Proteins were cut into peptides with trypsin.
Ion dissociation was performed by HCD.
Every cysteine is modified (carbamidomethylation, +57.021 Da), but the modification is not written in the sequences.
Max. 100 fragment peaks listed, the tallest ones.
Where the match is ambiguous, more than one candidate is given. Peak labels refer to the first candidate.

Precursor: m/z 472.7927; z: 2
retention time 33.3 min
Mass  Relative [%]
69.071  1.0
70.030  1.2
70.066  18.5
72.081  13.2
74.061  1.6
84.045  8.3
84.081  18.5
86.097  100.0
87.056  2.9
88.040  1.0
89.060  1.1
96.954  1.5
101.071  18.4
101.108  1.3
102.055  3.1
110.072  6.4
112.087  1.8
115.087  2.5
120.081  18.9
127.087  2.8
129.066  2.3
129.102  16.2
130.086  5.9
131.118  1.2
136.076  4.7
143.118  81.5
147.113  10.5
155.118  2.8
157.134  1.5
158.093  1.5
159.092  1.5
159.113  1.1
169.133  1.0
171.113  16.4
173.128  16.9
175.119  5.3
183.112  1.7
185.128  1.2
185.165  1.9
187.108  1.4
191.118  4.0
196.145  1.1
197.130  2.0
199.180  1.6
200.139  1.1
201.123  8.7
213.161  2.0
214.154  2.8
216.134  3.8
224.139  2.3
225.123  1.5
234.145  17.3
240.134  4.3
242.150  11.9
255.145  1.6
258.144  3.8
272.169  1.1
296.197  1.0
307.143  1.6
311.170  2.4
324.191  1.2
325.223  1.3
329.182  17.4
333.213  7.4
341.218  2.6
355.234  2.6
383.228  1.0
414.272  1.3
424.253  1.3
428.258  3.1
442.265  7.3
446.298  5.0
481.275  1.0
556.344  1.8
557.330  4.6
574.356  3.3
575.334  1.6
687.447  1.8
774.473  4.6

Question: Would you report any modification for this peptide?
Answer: The answer is no.

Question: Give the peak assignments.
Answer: [(147.113, "y1"), (234.145, "y2"), (333.213, "y3"), (446.298, "y4"), (574.356, "y5"), (774.473, "y7"), (171.113, "b2"), (258.144, "b3"), (129.102, "y1-H2O"), (130.086, "y1-NH3"), (216.134, "y2-H2O"), (556.344, "y5-H2O"), (557.330, "y5-NH3"), (240.134, "b3-H2O"), (481.275, "b5-H2O"), (143.118, "a2"), (159.113, "int(VS-CO)"), (173.128, "int(LS-CO)"), (183.112, "int(LS-H2O)"), (185.165, "int(LV-CO)"), (187.108, "int(VS)"), (201.123, "int(LS)"), (213.161, "int(LV)"), (214.154, "int(LQ-CO)"), (242.150, "int(LQ)"), (311.170, "int(SLQ-H2O)"), (329.182, "int(SLQ)"), (341.218, "int(QLV)"), (355.234, "int(LQL)"), (442.265, "int(LSLQ)"), (72.081, "imm V"), (84.045, "imm Q-NH3"), (84.081, "imm K-NH3"), (86.097, "imm L/I"), (101.071, "imm Q"), (101.108, "imm K")]

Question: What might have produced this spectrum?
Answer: GLSLQLVSK (confidence 99%)

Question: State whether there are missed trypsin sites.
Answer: Count: 0.

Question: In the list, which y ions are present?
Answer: y1, y2, y3, y4, y5 and y7.